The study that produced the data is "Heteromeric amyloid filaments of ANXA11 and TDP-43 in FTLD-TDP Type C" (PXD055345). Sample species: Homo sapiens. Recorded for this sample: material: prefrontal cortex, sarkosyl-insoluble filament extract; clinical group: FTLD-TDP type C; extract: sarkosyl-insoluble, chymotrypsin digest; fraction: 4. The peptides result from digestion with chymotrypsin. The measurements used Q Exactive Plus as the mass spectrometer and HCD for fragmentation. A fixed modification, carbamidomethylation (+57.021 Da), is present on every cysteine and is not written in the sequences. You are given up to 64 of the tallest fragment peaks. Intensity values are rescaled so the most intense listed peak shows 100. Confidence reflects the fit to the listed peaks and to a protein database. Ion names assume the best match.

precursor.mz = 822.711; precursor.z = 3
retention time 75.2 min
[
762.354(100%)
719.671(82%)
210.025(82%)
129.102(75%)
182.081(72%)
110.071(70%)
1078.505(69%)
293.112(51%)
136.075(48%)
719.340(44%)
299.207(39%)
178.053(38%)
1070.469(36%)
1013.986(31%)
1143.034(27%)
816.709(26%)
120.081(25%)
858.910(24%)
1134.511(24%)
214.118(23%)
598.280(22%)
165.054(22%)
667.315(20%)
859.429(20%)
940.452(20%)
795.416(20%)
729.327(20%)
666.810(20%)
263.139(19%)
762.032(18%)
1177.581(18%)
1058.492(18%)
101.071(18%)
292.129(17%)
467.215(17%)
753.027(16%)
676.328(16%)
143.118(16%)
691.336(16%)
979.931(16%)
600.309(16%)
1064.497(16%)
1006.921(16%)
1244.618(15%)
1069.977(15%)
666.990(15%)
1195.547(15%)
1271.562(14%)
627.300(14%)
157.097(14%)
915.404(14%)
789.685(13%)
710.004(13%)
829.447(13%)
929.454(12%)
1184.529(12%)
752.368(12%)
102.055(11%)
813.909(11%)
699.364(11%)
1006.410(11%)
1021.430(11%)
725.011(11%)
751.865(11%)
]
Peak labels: 182.08 y1 +Y; 1021.43 y7; 1134.51 y8 +L; 1271.56 y9 +H; 1006.41 y15^2; 1070.47 y16^2 +K; 789.69 y19^3 +GGI; 157.10 b2 +VG; 214.12 b3 +G; 699.36 b7; 929.45 b9 +TE; 1058.49 b10 +E; 1195.55 b11 +H; 598.28 b11^2; 666.81 b12^2 +H; 858.91 b15^2 +LRD; 940.45 b16^2 +Y; 1013.99 b17^2 +F; 1078.51 b18^2 +E; 1143.03 b19^2 +E; 293.11 y2-H2O; 1069.98 b18-NH3^2; 129.10 a2; 816.71 precursor-H2O^3; 299.21 int(GIK); 102.06 immonium E; 110.07 immonium H; 120.08 immonium F; 136.08 immonium Y; 667.32 b12^2 M+1; 1006.92 y15^2 M+1
Call: VGGIKEDTEEHHLRDYFEEY
ID confidence: near certain
Modified residues: none
Molecular formula: C109H156N28O38
Monoisotopic mass: 2465.1135 Da
Protein: Heterogeneous nuclear ribonucleoproteins A2/B1 (HNRNPA2B1, P22626)
Protein's organism: Homo sapiens
Precursor neutral mass: 2465.111 Da
Order not shown by the fragments: E6-D7, T8-E9, R14-D15